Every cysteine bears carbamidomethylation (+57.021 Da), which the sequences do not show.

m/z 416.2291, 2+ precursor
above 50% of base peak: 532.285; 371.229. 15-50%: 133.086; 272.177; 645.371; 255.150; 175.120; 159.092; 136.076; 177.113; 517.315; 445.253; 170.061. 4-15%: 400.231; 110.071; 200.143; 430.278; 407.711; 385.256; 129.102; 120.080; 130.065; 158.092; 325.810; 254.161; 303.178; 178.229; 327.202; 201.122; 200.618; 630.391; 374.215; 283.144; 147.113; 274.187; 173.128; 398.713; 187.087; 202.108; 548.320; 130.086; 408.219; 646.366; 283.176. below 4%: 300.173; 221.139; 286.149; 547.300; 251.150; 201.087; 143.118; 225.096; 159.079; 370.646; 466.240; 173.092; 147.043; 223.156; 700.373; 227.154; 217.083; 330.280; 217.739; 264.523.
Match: WLSAAGAR
Confidence in the match: 0.99
Modifications: none
Matched intensity: 39%
Bond coverage: 6 of 7
From protein: Tripeptidyl-peptidase 1 (Tpp1, O89023)
Protein's organism: Mus musculus
Measured neutral mass: 830.444 Da
Peak identities: 532.285 -> y(6), 272.177 -> a(2), 645.371 -> y(7), 175.120 -> y(1), 159.092 -> imm W, 445.253 -> y(5), 407.711 -> prec-NH3++, 158.092 -> y(1)-NH3, 303.178 -> y(3), 374.215 -> y(4), 300.173 -> b(2), 286.149 -> y(3)-NH3

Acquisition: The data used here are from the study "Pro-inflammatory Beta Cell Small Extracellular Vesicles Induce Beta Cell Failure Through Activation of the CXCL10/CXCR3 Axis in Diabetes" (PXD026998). The sample comes from Mus musculus. Sample conditions: strain: MIN6; material: small extracellular vesicles from beta cells. Digestion enzyme: trypsin. MS2 spectra: HCD, acquired on Orbitrap Fusion Lumos.